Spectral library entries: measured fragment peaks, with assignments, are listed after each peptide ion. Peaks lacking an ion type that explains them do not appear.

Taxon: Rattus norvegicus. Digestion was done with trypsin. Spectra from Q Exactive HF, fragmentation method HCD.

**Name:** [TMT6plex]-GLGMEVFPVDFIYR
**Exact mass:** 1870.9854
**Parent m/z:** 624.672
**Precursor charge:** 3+
  102.056; 11 imm(E)
  104.053; 6 imm(M)
  120.081; 100 imm(F)
  136.076; 6 imm(Y)
  169.134; 15 int(PV-CO)
  175.119; 13 y1
  197.128; 11 int(PV)
  230.172; 13 cleaved tag
  312.157; 6 int(PVD)
  376.188; 3 int(EVF)
  400.276; 3 b2
  455.244; 8 y7^2
  457.298; 12 b3
  459.223; 7 int(FPVD)
  560.339; 3 a4
  588.338; 14 b4
  598.335; 16 y4
  689.382; 8 a5
  713.363; 22 y5
  717.380; 66 b5
  812.433; 15 y6
  816.450; 41 b6
  909.484; 62 y7
  963.513; 9 b7
  1056.556; 11 y8
Confidence in the match: 99%

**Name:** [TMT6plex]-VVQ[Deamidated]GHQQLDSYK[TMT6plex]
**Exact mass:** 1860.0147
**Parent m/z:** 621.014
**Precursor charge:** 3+
  101.072; 41 imm(Q)
  110.072; 94 imm(H)
  230.171; 80 cleaved tag
  257.124; 10 int(QQ)
  301.243; 10 a1
  329.236; 22 b1
  376.217; 43 b5^2
  376.275; 98 y1
  440.249; 84 b6^2
  495.761; 10 b7-NH3^2
  504.276; 66 b7^2
  539.343; 35 y2
  546.804; 16 y7-H2O^2
  557.350; 29 b3
  560.823; 11 b8^2
  609.820; 11 b9-NH3^2
  614.374; 64 b4
  615.336; 44 parent-NH3^3
  618.330; 23 b9^2
  626.374; 79 y3
  741.401; 100 y4
  751.432; 61 b5
  854.483; 79 y5
  879.487; 14 b6
  965.512; 15 y6-NH3
  982.549; 33 y6
Confidence in the match: 98%

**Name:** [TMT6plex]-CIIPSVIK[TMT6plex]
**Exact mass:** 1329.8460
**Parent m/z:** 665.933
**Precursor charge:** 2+
  230.171; 75 cleaved tag
  333.180; 22 b1
  376.276; 72 y1
  446.265; 54 b2
  489.362; 23 y2
  531.354; 11 a3
  559.348; 88 b3
  772.515; 100 y5
  842.501; 10 b6
  885.608; 13 y6
Confidence in the match: 95%